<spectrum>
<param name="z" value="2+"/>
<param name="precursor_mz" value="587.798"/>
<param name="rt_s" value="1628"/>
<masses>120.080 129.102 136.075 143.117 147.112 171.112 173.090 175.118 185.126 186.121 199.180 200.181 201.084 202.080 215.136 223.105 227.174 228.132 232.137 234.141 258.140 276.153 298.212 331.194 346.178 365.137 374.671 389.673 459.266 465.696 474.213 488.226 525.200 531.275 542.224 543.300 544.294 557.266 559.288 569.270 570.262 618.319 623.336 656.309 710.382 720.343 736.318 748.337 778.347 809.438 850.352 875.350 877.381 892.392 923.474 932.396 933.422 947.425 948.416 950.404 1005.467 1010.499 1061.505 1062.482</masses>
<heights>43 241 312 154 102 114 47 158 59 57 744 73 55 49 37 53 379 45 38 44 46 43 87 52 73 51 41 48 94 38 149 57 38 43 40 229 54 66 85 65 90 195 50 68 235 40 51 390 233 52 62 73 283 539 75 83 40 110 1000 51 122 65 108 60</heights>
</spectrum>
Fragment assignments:
175.118: y1
232.137: y2
346.178: y3
459.266: y4
748.337: y6
374.671: y6^2
877.381: y7
948.416: y8
1061.505: y9
227.174: b2
298.212: b3
569.270: b5-H2O
199.180: a2
173.090: int. AE-CO
185.126: int. LA
201.084: int. AE
228.132: int. LN
200.181: a2 M+1
Top candidate: LLAEC(cam)ELNGR
Confidence: 99%
PTMs: carbamidomethylation on C5 | Chemical formula: C48H83N15O17S | Theoretical neutral mass: 1173.5812 Da | Intensity explained: 45% | Bonds covered: 8 of 9 | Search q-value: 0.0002 | From protein: WW domain-containing protein (tcer-1, Q95PX7) | Position in protein: 547-556 | Organism: Caenorhabditis elegans | Precursor neutral mass: 1173.581 Da | Order not fixed by the main ion series: C5-E6

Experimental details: The sample was sourced from Caenorhabditis elegans. Sample conditions: material: embryos; treatment: heat stress (26 °C); extract: GFP-Trap immunoprecipitation. Peptides were produced with trypsin as the protease. Instrument: Orbitrap Exploris 480, HCD.